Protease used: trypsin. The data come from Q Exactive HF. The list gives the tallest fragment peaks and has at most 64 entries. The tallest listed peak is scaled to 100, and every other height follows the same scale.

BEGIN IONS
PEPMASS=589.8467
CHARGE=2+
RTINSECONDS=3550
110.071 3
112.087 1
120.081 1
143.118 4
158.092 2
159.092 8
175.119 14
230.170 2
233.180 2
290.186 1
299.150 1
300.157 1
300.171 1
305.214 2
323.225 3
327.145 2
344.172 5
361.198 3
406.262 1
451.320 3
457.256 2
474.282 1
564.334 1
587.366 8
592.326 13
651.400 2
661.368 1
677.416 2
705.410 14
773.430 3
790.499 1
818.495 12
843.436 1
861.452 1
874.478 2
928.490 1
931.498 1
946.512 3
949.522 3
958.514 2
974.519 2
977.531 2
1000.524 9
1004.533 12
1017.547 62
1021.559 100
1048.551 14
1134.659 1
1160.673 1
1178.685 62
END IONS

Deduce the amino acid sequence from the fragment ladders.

Neutral precursor mass: 1177.679 Da, from m/z 589.8467 at charge 2+.

Series: y; read from: C-terminus; start: water plus a proton (19.018):
y1 175.119: +156.101 = R
y2 361.198: +186.079 = W
y3 474.282: +113.084 = L/I
y4 587.366: +113.084 = L/I
y? 773.430: +186.064 = a mass that would fit W, or A + D, or E + G
Gap from the last y ion to MH+: 405.26 = T with the terminal +304.21

The b series goes from the N-terminus, and its starting value is a proton (1.007):
b1 406.262: +405.255 = T with the terminal +304.21
b? 592.326: +186.064 = a mass that would fit W, or A + D, or E + G
b? 705.410: +113.084 = L/I
b? 818.495: +113.085 = L/I
Whole peptide (MH+, less water) minus the last b ion: 342.18 = a mass that would fit R + W

What the steps support is [TMTpro]-T<186.064>LLWR; they leave the rest open. Any L could be I.

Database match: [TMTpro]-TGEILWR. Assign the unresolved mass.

Gap 186.064 -> GE (186.064)
Its calculated mass is 1177.678 Da, and the precursor gives 1177.679.

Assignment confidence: 99%
Fragment matches:
1178.69,parent
175.12,y1
705.41,b4
592.33,b3
818.50,b5
587.37,y4
159.09,immonium W
344.17,y2-NH3
773.43,y6
361.20,y2
158.09,y1-NH3
677.42,a4
457.26,y3-NH3
305.21,whole tag
406.26,b1
474.28,y3
300.16,GEI internal
790.50,a5
564.33,a3
112.09,immonium R-NH3